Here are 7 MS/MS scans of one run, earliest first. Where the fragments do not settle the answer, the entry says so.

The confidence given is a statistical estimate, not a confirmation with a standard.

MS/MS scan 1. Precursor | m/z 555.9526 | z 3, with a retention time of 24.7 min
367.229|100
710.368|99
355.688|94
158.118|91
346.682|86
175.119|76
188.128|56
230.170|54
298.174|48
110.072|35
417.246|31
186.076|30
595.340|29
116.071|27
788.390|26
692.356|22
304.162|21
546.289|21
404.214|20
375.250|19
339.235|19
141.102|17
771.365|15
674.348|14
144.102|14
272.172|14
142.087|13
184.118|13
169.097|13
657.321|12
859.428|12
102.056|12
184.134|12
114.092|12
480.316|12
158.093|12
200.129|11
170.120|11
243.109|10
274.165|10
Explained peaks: 175.119 is y(1)+ +R | 304.162 is y(2)+ +E | 417.246 is y(3)+ +I | 546.289 is y(4)+ +E | 674.348 is y(5)+ +Q | 788.390 is y(6)+ +N | 859.428 is y(7)+ +A | 367.229 is b(1)+ +[+229.1629]-H | 184.118 is b(1)++ | 480.316 is b(2)+ +L | 595.340 is b(3)+ +D | 298.174 is b(3)++ | 710.368 is b(4)+ +D | 355.688 is b(4)++ | 404.214 is b(5)++ +P | 158.093 is y(1)-NH3+ | 657.321 is y(5)-NH3+ | 771.365 is y(6)-NH3+ | 692.356 is b(4)-H2O+ | 346.682 is b(4)-H2O++ | 339.235 is a(1)+ | 141.102 is int PA-CO | 169.097 is int PA | 243.109 is int NQ | 102.056 is imm E | 110.072 is imm H | 230.170 is tag ion
Peptide call: [+229.1629]-HLDDPANQEIER, 0.99

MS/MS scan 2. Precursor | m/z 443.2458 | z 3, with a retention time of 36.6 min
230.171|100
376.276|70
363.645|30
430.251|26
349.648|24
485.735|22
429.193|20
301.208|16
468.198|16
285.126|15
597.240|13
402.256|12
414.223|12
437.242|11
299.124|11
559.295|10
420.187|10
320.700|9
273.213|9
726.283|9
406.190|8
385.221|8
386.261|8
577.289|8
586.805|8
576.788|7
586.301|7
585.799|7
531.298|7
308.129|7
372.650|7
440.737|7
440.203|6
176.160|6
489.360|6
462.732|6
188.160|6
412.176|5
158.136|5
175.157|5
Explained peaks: 376.276 is y(1)+ +K[+229.1629] | 489.360 is y(2)+ +I | 301.208 is b(1)+ +[+229.1629]-A | 468.198 is b(2)+ +E[+37.9469] | 597.240 is b(3)+ +E | 726.283 is b(4)+ +E | 273.213 is a(1)+ | 440.203 is a(2)+ | 437.242 is p-H2O+++ | 230.171 is tag ion
Peptide call: [+229.1629]-AEEELIK[+229.1629] with a calcium ion in place of two protons (+37.947 Da) (unlocalised), 0.90

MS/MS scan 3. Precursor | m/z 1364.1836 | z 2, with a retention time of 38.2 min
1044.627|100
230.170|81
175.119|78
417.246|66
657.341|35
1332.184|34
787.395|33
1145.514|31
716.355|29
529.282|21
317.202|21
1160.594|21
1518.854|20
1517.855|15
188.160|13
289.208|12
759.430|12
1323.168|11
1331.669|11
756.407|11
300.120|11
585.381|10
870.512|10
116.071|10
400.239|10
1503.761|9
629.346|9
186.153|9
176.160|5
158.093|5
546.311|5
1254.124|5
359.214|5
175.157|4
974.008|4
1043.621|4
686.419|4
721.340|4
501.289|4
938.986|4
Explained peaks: 175.119 is y(1)+ +R | 417.246 is y(3)+ +LE | 716.355 is y(6)+ +PSD | 787.395 is y(7)+ +A | 1160.594 is y(10)+ +PYI | 1517.855 is y(11)+ +K[+229.1629] | 759.430 is y(11)++ | 317.202 is b(1)+ +[+229.1629]-S | 721.340 is b(4)+ +M[+15.9949]EQ | 158.093 is y(1)-NH3+ | 400.239 is b(2)-CH4SO+ | 529.282 is b(3)-CH4SO+ | 657.341 is b(4)-CH4SO+ | 756.407 is b(5)-CH4SO+ | 1145.514 is b(9)-CH4SO+ | 289.208 is a(1)+ | 300.120 is int PSD | 230.170 is tag ion | 1518.854 is y(11)+ isotope
Peptide call: [+229.1629]-SM[+15.9949]EQVC[+57.0215]GGDK[+229.1629]PYIAPSDLER via the M+1 peak, 0.90

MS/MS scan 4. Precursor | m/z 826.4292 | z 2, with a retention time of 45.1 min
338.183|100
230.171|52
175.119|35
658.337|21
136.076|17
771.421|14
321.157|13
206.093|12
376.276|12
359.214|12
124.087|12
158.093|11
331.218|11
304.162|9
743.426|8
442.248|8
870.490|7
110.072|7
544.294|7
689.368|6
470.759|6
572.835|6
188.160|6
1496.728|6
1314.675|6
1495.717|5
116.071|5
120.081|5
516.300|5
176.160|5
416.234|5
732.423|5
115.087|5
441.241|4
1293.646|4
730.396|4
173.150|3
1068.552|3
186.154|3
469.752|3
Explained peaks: no assignments
Peptide call: no reliable match

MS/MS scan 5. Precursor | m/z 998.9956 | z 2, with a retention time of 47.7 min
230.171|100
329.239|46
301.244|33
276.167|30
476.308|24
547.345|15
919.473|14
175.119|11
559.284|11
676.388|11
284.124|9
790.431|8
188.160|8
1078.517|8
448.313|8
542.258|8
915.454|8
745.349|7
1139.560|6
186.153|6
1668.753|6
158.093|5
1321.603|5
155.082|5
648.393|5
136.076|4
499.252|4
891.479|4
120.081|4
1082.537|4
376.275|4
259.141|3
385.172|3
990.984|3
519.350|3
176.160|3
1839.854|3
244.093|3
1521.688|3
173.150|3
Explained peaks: no assignments
Peptide call: no confident match

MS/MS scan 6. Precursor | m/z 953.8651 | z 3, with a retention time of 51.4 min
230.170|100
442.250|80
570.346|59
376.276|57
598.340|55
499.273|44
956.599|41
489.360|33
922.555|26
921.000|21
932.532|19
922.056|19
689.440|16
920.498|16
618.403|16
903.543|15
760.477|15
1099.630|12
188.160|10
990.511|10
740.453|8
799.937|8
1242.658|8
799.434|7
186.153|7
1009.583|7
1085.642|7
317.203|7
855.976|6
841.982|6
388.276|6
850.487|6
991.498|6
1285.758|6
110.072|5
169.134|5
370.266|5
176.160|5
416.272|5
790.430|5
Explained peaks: 376.276 is y(1)+ +K[+229.1629] | 489.360 is y(2)+ +L | 618.403 is y(3)+ +E | 689.440 is y(4)+ +A | 760.477 is y(5)+ +A | 956.599 is y(7)+ +PV | 1085.642 is y(8)+ +E | 1285.758 is y(10)+ +SL | 903.543 is y(12)++ +K[+229.1629]Y | 1009.583 is y(14)++ +PD | 442.250 is b(2)+ +[+229.1629]-PD | 499.273 is b(3)+ +G | 598.340 is b(4)+ +V | 1242.658 is b(19)++ | 990.511 is b(8)-CH4SO+ | 570.346 is a(4)+ | 932.532 is p-CH4SO+++ | 230.170 is tag ion
Peptide call: [+229.1629]-PDGVPM[+15.9949]PDK[+229.1629]YSLEPVAAELK[+229.1629], 0.90; or [+229.1629]-PDGVP[+15.9949]MPDK[+229.1629]YSLEPVAAELK[+229.1629], 0.05

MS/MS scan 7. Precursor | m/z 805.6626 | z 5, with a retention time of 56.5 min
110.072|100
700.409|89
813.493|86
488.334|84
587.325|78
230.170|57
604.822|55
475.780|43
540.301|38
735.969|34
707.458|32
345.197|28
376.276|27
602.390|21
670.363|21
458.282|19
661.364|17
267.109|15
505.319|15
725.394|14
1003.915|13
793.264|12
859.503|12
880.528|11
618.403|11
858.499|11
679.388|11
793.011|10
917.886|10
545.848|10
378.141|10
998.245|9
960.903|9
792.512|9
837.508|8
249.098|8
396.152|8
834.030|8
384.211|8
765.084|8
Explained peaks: 376.276 is y(1)+ +K[+229.1629] | 505.319 is y(2)+ +E | 618.403 is y(3)+ +L | 488.334 is y(4)++ +K[+229.1629] | 545.848 is y(5)++ +D | 602.390 is y(6)++ +L | 707.458 is y(8)++ +PI | 735.969 is y(9)++ +G | 792.512 is y(10)++ +I | 345.197 is b(1)+ +[+229.1629]-D | 458.282 is b(2)+ +I | 587.325 is b(3)+ +E | 700.409 is b(4)+ +I | 813.493 is b(5)+ +I | 475.780 is b(6)++ +H | 540.301 is b(7)++ +E | 604.822 is b(8)++ +E | 661.364 is b(9)++ +L | 725.394 is b(10)++ +Q | 765.084 is b(15)+++ | 249.098 is int HE-H2O | 267.109 is int HE | 378.141 is int HEE-H2O | 396.152 is int HEE | 110.072 is imm H | 230.170 is tag ion | 793.011 is y(10)++ isotope
Peptide call: [+229.1629]-DIEIIHEELQLK[+229.1629]DEEM[+15.9949]IGPILDK[+229.1629]LEK[+229.1629] via the M+1 peak, 0.99

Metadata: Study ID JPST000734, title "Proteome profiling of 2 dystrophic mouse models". The sample was prepared from Mus musculus. Experimental condition: strain: C57BL/6 background; material: tibialis anterior muscle; health: mixed: healthy and Duchenne muscular dystrophy models; multiplexed genotypes: wild type, mdx, mdx52 (3 mice each); fraction: IEF fraction 33. Proteolytic enzyme: trypsin. The mass spectrometer used was Q Exactive, with HCD as the fragmentation method.